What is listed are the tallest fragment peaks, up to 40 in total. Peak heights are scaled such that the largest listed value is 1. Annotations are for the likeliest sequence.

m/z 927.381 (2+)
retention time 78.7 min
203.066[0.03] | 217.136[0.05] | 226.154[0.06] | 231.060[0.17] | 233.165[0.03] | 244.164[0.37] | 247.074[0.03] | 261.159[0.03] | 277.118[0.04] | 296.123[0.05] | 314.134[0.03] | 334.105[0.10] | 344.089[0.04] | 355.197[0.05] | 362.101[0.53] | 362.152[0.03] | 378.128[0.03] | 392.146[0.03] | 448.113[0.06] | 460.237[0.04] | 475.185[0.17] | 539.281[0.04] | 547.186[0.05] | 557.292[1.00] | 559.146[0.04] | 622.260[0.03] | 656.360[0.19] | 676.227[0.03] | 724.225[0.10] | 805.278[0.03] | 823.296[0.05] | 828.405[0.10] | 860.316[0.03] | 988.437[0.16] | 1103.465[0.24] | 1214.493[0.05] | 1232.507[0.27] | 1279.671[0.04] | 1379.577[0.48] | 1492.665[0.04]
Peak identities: 244.16 y2 +PK, 460.24 y4 +SE, 557.29 y5 +P, 656.36 y6 +V, 828.41 y8 +GD, 988.44 y9 +C[Carbamidomethyl], 1103.47 y10 +D, 1232.51 y11 +E, 1379.58 y12 +F, 1492.67 y13 +I, 231.06 b2 +DD, 362.10 b3 +M, 475.19 b4 +I, 226.15 y2-18, 355.20 y3-18, 539.28 y5-18, 1214.49 y11-18, 344.09 b3-18, 203.07 a2, 334.11 a3, 233.17 int(IF-28), 247.07 int(DM), 261.16 int(IF), 277.12 int(FE), 296.12 int(PSE-18), 314.13 int(PSE), 392.15 int(FED), 448.11 int(DC[Carbamidomethyl]GD)
Best candidate: DDMIFEDC[Carbamidomethyl]GDVPSEPK
Confidence: secure
Mods: carbamidomethylation on C8; Molecular formula: C77H116N18O31S2; Calculated mass: 1852.7495 Da; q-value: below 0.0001; Protein match: Sodium/potassium-transporting ATPase subunit beta-1 (ATP1B1, P05026); Position in protein: 119-134; Order not shown by the fragments: G9-D10, S13-E14, P15-K16

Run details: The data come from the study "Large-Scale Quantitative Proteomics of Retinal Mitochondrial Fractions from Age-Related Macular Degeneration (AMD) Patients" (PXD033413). The sample comes from Homo sapiens. Recorded for this sample: material: retinal pigment epithelium, organelle-enriched fraction; clinical group: no AMD (Minnesota Grading System stage 1). Enzymatic digestion was performed using trypsin. Analysis was carried out on Orbitrap Fusion Lumos.